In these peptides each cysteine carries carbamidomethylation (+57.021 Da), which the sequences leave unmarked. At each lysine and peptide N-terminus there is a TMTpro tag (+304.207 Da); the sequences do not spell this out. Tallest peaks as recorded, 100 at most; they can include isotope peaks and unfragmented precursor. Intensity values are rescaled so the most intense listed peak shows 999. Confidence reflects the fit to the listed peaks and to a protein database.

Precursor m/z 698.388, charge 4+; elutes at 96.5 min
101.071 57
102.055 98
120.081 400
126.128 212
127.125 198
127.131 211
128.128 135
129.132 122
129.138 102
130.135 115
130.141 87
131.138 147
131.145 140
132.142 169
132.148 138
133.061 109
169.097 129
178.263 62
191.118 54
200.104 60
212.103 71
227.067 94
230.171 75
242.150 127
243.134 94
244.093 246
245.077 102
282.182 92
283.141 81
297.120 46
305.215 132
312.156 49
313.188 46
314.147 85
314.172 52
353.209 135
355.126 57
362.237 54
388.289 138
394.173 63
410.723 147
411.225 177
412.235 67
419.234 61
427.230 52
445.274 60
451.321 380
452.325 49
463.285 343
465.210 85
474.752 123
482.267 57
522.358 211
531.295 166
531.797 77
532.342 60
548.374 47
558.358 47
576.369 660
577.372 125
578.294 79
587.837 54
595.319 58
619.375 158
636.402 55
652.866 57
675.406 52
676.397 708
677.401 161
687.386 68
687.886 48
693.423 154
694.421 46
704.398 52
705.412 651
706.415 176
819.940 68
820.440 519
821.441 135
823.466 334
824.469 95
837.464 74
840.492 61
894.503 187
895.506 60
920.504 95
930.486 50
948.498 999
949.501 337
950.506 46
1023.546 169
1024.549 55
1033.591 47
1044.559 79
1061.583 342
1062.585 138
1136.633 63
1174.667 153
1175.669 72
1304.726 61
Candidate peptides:
#1 GTLEDQIIQANPALE(-18.01)AFGNAK	85%
Backbone bonds with an ion: 13 of 20
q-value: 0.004
Measured neutral mass: 2789.523 Da
Ions assigned: b6 = 948.498 | y4-NH3 = 676.397 | b3 = 576.369 | b4 = 705.412 | b5 = 820.440 | immonium F = 120.081 | y1 = 451.321 | b2 = 463.285 | b7 = 1061.583 | b6 M+1 = 949.501 | y5-NH3 = 823.466 | internal-DQ = 244.093 | tag reporter = 126.128 | y2 = 522.358 | tag reporter = 127.131 | tag reporter = 127.125 | y6-NH3 = 894.503 | b4 M+1 = 706.415 | tag reporter = 132.142 | y4-NH3 M+1 = 677.401 | y3-NH3 = 619.375 | y4 = 693.423 | b8 = 1174.667 | tag reporter = 131.138 | tag reporter = 131.145 | tag reporter = 132.148 | b7 M+1 = 1062.585 | tag reporter = 128.128 | b5 M+1 = 821.441 | tag ion = 305.215 | internal-PA = 169.097 | internal-QI = 242.150 | b3 M+1 = 577.372 | tag reporter = 129.132 | tag reporter = 130.135 | tag reporter = 129.138 | internal-ED = 245.077 | immonium E = 102.055 | y5-NH3 M+1 = 824.469 | a6 = 920.504 | internal-LE = 243.134 | internal-ED-H2O = 227.067 | internal-PAL = 282.182 | tag reporter = 130.141 | internal-QAN = 314.147 | internal-ANP = 283.141 | b7-NH3 = 1044.559 | b8 M+1 = 1175.669 | internal-NP = 212.103 | y5-NH3++ = 412.235 | y5 = 840.492 | internal-QA = 200.104 | b2-H2O = 445.274 | y6-NH3 M+1 = 895.506 | immonium Q = 101.071 | y3 = 636.402 | b1 = 362.237 | internal-IQAN = 427.230 | b6-H2O = 930.486 | y1 M+1 = 452.325 | a3 = 548.374 | b3-H2O = 558.358 | a7 = 1033.591 | internal-IQA = 313.188 | b6 M+2 = 950.506 | y4 M+1 = 694.421

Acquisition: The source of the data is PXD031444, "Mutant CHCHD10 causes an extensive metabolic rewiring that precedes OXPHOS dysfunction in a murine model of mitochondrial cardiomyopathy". The sample is from Mus musculus. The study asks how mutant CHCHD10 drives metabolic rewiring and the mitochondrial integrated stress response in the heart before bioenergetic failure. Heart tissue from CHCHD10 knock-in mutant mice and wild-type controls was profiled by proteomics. The proteins were cleaved with trypsin. Precursors were fragmented using HCD; instrument: Orbitrap Fusion Lumos.